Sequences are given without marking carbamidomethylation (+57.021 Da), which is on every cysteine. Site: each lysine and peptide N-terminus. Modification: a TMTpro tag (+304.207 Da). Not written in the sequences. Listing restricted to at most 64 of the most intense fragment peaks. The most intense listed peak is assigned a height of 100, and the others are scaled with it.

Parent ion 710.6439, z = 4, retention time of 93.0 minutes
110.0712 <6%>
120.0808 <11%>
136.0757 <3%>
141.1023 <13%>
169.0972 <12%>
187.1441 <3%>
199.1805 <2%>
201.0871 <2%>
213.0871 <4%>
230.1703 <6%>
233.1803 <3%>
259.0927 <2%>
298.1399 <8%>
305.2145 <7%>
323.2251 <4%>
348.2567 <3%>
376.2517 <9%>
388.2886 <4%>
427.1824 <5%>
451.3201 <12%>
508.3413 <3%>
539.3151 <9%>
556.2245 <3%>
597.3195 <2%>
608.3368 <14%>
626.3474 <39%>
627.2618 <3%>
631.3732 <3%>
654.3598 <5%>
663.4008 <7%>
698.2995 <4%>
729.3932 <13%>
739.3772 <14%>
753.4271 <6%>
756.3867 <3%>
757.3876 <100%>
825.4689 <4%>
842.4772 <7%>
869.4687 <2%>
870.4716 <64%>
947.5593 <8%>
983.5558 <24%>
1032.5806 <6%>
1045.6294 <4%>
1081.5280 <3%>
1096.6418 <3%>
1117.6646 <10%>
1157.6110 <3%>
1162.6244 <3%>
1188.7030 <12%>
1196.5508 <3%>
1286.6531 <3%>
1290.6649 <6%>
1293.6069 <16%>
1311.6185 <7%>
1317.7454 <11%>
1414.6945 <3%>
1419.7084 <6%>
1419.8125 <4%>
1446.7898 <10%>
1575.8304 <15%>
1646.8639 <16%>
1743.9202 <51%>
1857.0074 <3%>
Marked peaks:
451.3201 → y1 +K
663.4008 → y3 +PD
947.5593 → y6 +GAR
1117.6646 → y8 +AV
1188.7030 → y9 +A
1317.7454 → y10 +E
1446.7898 → y11 +E
1575.8304 → y12 +E
1646.8639 → y13 +A
1743.9202 → y14 +P
1857.0074 → y15 +L
376.2517 → b1 +A
539.3151 → b2 +Y
626.3474 → b3 +S
757.3876 → b4 +M
870.4716 → b5 +I
983.5558 → b6 +L
1096.6418 → b7 +L
608.3368 → b3-H2O
739.3772 → b4-H2O
348.2567 → a1
729.3932 → a4
842.4772 → a5
141.1023 → internal PA-CO
169.0972 → internal PA
201.0871 → internal AE
213.0871 → internal PD
259.0927 → internal EE
298.1399 → internal PAE
427.1824 → internal PAEE
556.2245 → internal PAEEE
627.2618 → internal PAEEEA
136.0757 → Y immonium
305.2145 → cleaved tag
Assignment: AYSMILLPAEEEAAVGARPDK, very high, 99%
Elemental formula: C114[13C]14H209N27[15N]4O38S; Precursor error: +0.6 ppm; Explained intensity: 79%; Precursor neutral mass: 2838.546 Da; Order not fixed by the main ion series: A14-V15, G16-R18, P19-D20

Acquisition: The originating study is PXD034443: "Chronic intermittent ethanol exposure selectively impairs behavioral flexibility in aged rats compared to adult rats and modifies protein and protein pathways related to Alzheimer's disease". The sample was sourced from Rattus norvegicus. Recorded for this sample: material: hippocampus; time: young adult (8 weeks old at start); tmt mix: ethanol gavage and water gavage rats; fraction: 4. Protein cleavage by trypsin. The spectra were recorded on Q Exactive HF.